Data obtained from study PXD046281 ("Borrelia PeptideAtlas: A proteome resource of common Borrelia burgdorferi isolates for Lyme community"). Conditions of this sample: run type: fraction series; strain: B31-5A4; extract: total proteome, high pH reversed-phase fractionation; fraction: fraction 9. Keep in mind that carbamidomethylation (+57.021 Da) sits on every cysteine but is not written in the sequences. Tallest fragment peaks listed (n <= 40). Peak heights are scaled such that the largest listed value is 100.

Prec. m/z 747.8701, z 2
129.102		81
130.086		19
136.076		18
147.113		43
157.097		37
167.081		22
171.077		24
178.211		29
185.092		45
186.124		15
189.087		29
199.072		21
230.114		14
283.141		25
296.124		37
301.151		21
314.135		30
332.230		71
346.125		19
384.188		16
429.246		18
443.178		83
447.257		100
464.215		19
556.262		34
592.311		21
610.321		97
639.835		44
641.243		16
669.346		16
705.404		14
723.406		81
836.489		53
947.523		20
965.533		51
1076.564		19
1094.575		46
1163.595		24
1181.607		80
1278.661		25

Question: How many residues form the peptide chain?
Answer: It has 13 residues.

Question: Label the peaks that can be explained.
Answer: 129.102: y1-H2O, 130.086: y1-NH3, 136.076: imm Y, 147.113: y1, 157.097: int. SP-CO, 167.081: int. SP-H2O, 185.092: int. SP, 186.124: int. GK, 189.087: a2, 199.072: b2-H2O, 296.124: b3-H2O, 301.151: int. N[+0.9840]GK, 314.135: b3, 332.230: y3, 346.125: int. SEE, 429.246: y4-H2O, 443.178: int. PSEE, 447.257: y4, 464.215: int. YN[+0.9840]GK, 556.262: int. PSEEI, 610.321: y5, 639.835: y11++, 641.243: b6-H2O, 669.346: int. PSEEII, 723.406: y6, 836.489: y7, 947.523: y8-H2O, 965.533: y8, 1076.564: y9-H2O, 1094.575: y9, 1163.595: y10-H2O, 1181.607: y10, 1278.661: y11

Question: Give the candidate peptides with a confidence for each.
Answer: ESPSEEIIYN[+0.9840]GKK
Reliability: confident, 99%

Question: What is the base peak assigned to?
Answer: m/z 447.257 represents y4, namely the last 4 residues (NGKK), charge 1+.

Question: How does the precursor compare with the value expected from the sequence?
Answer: The mass error is +0.5 ppm, as the calculated m/z is 747.8698.

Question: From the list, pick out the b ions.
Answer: b3.